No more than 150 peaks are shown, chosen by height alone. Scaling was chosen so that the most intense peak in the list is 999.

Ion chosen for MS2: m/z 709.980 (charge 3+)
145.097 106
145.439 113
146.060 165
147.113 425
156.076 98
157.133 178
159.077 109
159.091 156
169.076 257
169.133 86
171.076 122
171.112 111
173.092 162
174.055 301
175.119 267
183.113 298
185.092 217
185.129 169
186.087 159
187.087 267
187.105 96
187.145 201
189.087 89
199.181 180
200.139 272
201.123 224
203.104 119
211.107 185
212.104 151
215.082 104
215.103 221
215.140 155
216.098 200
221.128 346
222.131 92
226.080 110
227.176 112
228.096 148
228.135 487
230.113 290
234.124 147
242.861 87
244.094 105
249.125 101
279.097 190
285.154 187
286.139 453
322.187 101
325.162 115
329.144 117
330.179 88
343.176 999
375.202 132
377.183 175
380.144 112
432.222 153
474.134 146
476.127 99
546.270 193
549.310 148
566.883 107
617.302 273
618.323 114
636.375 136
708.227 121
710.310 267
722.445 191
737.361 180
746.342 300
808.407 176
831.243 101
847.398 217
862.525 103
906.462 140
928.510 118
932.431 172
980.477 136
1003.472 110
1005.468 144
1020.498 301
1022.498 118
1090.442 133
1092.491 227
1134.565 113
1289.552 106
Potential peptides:
1) VALGNYSADFEHNDAM(+15.99)TEK: about even
Peak identities: 147.113 y1 | 171.112 b2 | 618.323 b6 | 1020.498 b10-H2O | 1090.442 y9

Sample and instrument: Taxon: Homo sapiens. Conditions of this sample: material: cells; extract: streptavidin pull-down of biotinylated proteins. Proteins were subjected to digestion with trypsin. The mass spectrometer was Q Exactive HF. Charge deconvolution was applied to those fragments whose charge was readable.